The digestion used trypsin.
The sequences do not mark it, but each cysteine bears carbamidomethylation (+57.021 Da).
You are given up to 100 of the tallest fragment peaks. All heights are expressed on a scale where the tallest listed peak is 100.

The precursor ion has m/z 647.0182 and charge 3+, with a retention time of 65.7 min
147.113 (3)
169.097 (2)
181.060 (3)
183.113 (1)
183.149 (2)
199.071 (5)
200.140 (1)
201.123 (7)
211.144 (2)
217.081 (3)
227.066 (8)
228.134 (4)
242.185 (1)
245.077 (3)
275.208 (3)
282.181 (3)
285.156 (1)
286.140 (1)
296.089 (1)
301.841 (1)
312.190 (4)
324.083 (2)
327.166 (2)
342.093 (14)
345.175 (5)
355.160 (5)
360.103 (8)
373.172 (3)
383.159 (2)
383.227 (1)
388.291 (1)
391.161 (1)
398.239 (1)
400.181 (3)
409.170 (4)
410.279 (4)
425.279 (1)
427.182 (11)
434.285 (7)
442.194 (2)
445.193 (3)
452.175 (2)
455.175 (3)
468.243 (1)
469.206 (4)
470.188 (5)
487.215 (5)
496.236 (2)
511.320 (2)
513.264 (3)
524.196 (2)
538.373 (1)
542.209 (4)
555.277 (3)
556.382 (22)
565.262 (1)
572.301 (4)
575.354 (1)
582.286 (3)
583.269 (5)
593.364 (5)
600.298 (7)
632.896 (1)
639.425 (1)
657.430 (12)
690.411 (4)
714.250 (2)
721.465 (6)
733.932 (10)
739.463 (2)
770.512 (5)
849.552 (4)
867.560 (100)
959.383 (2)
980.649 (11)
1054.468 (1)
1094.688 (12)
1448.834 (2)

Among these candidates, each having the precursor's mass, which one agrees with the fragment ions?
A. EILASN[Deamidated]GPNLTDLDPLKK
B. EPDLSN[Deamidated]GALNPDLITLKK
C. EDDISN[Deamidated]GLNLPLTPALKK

(C)
Compare the matched b and y ions: 3 for A, 3 for B and 16 for C.

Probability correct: 98%
Assigned peaks:
m/z 147.11: y(1)
m/z 275.21: y(2)
m/z 388.29: y(3)
m/z 556.38: y(5)
m/z 657.43: y(6)
m/z 770.51: y(7)
m/z 867.56: y(8)
m/z 434.29: y(8)++
m/z 980.65: y(9)
m/z 1094.69: y(10)
m/z 632.90: y(12)++
m/z 690.41: y(13)++
m/z 733.93: y(14)++
m/z 245.08: b(2)
m/z 360.10: b(3)
m/z 959.38: b(9)
m/z 639.43: y(6)-H2O
m/z 849.55: y(8)-H2O
m/z 425.28: y(8)-H2O++
m/z 1448.83: y(14)-H2O
m/z 227.07: b(2)-H2O
m/z 342.09: b(3)-H2O
m/z 455.18: b(4)-H2O
m/z 542.21: b(5)-H2O
m/z 714.25: b(7)-H2O
m/z 1054.47: b(10)-H2O
m/z 217.08: a(2)
m/z 169.10: int(PA)
m/z 183.11: int(IS-H2O)
m/z 183.15: int(LP-CO)
m/z 200.14: int(LN-CO)
m/z 201.12: int(IS)
m/z 211.14: int(LP)
m/z 228.13: int(LN)
m/z 242.19: int(LK)
m/z 282.18: int(PAL)
m/z 285.16: int(GLN)
m/z 286.14: int(N[Deamidated]GL)
m/z 312.19: int(PLT)
m/z 373.17: int(ISN[Deamidated]G)
m/z 383.23: int(LTPA)
m/z 398.24: int(GLNL)
m/z 400.18: int(N[Deamidated]GLN)
m/z 410.28: int(PALK)
m/z 593.36: int(PLTPAL)